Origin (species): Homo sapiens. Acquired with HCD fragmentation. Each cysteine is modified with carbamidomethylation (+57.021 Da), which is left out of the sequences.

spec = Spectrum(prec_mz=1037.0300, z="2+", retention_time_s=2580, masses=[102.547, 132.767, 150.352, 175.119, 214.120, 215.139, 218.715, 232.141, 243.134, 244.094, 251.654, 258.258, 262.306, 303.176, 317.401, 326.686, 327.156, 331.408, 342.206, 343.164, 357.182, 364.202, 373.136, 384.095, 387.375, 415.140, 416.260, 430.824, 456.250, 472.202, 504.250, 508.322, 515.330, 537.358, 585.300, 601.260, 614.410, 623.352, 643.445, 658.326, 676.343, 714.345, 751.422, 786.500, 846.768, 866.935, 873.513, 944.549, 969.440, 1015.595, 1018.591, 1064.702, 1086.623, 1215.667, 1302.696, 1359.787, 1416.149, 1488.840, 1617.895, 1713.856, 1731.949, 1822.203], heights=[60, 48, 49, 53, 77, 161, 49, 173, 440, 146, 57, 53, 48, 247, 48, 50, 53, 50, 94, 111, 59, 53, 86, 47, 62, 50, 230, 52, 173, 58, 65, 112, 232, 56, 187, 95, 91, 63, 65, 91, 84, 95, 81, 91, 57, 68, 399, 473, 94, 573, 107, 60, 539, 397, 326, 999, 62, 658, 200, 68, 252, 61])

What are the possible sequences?
LEVNEEGSEAAASTAVVIAGR
Assignment confidence: almost certain

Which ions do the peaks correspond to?
y11	1015.595
y12	1086.623
y10	944.549
b2	243.134
y9	873.513
y13	1215.667
y14	1302.696
y3	303.176
y5	515.330
y4	416.260
y2	232.141
b4	456.250
a2	215.139
internal NE	244.094
b3	342.206
internal NEE	373.136
internal VN	214.120
y18-H2O	1713.856
internal EVNE	472.202
y1	175.119